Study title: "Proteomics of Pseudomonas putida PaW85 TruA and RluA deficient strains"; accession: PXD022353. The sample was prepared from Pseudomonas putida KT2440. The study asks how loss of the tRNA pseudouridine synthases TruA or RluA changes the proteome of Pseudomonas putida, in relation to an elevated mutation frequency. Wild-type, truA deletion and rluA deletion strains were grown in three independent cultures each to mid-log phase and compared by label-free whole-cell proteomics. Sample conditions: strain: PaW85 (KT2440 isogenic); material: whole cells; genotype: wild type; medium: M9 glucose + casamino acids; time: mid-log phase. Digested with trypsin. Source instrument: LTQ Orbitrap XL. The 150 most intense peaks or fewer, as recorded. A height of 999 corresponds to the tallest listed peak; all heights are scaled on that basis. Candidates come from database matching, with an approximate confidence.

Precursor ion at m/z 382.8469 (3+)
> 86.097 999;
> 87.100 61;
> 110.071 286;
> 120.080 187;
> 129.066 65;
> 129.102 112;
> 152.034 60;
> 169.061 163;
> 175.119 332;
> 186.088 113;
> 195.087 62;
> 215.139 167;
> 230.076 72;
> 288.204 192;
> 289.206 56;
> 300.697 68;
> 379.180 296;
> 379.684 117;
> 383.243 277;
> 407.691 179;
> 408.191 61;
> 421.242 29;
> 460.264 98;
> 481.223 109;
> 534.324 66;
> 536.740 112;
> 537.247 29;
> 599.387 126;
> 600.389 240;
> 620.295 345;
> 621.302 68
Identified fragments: 175.119 (y1 +R), 460.264 (y3 +WV), 620.295 (y4 +C[Carbamidomethyl]), 379.180 (y5(2+) +H), 407.691 (y6(2+) +G), 481.223 (y7(2+) +F), 186.088 (b2 +GQ), 536.740 (y8-NH3(2+)), 169.061 (b2-NH3), 195.087 (int GH), 110.071 (Imm-H), 120.080 (Imm-F), 379.684 (y5(2+) 13C), 408.191 (y6(2+) 13C), 537.247 (y8-NH3(2+) 13C), 621.302 (y4 13C)
Call: GQFGHC[Carbamidomethyl]WVR [99%]
Modified residues: carbamidomethylation on C6
Molecular formula: C51H71N17O12S
Calculated monoisotopic mass: 1145.5189 Da
Error: -0.0 ppm
Bonds covered: 6 of 8
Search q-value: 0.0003
Protein: Elongation factor G 1 (fusA, Q88QN8)
Location: 522-530
Organism: Pseudomonas putida